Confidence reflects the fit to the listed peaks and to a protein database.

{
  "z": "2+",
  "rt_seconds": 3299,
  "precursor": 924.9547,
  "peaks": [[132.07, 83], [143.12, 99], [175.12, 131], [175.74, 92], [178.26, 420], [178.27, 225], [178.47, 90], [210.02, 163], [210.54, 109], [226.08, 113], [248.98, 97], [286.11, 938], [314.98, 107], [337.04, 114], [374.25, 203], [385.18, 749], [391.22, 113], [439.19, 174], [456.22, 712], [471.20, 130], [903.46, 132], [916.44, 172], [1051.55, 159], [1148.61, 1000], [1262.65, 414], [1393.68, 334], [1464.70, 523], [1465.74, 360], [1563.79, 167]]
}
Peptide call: [Carbamyl]-NQVAMNPTNTVFDAKR
Est. probability: 0.85
Close rivals: nothing close
Formula: C77H125N25O26S
Calculated monoisotopic mass: 1847.8948 Da
Error: +0.0 ppm
Matched intensity: 63%
Backbone bonds with an ion: 8 of 15
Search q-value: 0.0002
Taxon: Mus musculus
Neutral mass: 1847.895 Da
Residues the ladder does not order: N1-Q2, T8-D13, A14-K15
Peak identities: y1 175.12, y3 374.25, y9 1051.55, y10 1148.61, y11 1262.65, y12 1393.68, y14 1563.79, b2 286.11, b3 385.18, b4 456.22, b4-NH3 439.19, p-NH3++ 916.44

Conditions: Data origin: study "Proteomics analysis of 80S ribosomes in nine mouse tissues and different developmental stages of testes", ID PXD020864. The biological material was derived from Mus musculus. The protease here was trypsin. The instrument was Orbitrap Fusion Lumos, and the fragmentation method was HCD.